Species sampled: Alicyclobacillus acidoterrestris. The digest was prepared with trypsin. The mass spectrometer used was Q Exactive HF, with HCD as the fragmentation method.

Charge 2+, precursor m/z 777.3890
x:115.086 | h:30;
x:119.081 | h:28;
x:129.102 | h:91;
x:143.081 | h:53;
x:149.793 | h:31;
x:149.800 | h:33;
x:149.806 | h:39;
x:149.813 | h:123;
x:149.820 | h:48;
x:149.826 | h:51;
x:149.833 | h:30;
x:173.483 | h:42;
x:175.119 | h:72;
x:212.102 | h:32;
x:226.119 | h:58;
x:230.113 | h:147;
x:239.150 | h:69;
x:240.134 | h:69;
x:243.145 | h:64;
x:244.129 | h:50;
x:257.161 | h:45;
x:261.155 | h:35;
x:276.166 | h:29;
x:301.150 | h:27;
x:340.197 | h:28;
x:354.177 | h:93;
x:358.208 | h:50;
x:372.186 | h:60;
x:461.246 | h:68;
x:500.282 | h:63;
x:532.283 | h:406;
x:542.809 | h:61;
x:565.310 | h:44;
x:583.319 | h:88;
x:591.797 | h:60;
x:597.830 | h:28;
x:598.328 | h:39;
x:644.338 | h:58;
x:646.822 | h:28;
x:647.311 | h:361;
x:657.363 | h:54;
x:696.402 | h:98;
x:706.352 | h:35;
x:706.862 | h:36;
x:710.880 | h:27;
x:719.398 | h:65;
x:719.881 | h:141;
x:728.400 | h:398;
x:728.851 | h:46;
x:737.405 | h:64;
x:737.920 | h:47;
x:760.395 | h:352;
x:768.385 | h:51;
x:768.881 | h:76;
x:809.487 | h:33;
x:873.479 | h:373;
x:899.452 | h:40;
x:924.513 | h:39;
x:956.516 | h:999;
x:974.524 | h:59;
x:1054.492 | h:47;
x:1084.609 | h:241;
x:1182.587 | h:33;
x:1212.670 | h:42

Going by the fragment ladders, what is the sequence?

The 2+ precursor at m/z 777.3890 corresponds to a neutral mass of 1552.763 Da.

y series | from C-terminus | start H2O + H+ (19.018):
y1 175.119: +156.101 = R
y2 276.166: +101.047 = T
y4 461.246: +185.080 = a gap, perhaps A + N, or G + Q
y5 532.283: +71.037 = A
y6 647.311: +115.028 = D
y7 760.395: +113.084 = L/I
y8 873.479: +113.084 = L/I
y9 1054.492: +181.013 = T(+79.97)
y10 1182.587: +128.095 = K
Delta mass, final y ion to intact peptide (MH+): 371.18 = a gap of unknown composition

In the b series, reading runs from the N-terminus and begins at a proton (1.007):
b2 143.081: +142.074 = perhaps A + A
b3 244.129: +101.048 = T
b4 372.186: +128.057 = Q
b5 500.282: +128.096 = K

From these steps alone: [142.074]TQKT[Phospho]LLDA[185.080]TR. L = Leu or Ile.

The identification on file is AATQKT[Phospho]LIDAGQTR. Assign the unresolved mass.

AA accounts for the 142.074 gap (calc. 142.074).
GQ accounts for the 185.080 gap (calc. 185.080).
Calculated mass 1552.761 Da; observed 1552.763 Da.

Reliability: 0.99
Ions assigned: a2+ (115.086), b2+ (143.081), y1+ (175.119), int TQ-H2O (212.102), b3-H2O+ (226.119), int TQ (230.113), b3+ (244.129), int QK (257.161), y2+ (276.166), int ATQ (301.150), int TQK-H2O (340.197), b4-H2O+ (354.177), int TQK (358.208), b4+ (372.186), y4+ (461.246), b5+ (500.282), y5+ (532.283), y10-H3PO4++ (542.809), b6-H3PO4+ (583.319), y10++ (591.797), y11-H2O++ (646.822), y6+ (647.311), y12-H3PO4++ (657.363), b7-H3PO4+ (696.402), y12++ (706.352), parent-H3PO4++ (728.400), y7+ (760.395), parent-H2O++ (768.385), parent-NH3++ (768.881), b8-H3PO4+ (809.487), y8+ (873.479), b9-H3PO4+ (924.513), y9-H3PO4+ (956.516), y9+ (1054.492), y10-H3PO4+ (1084.609), y10+ (1182.587), y11-H3PO4+ (1212.670)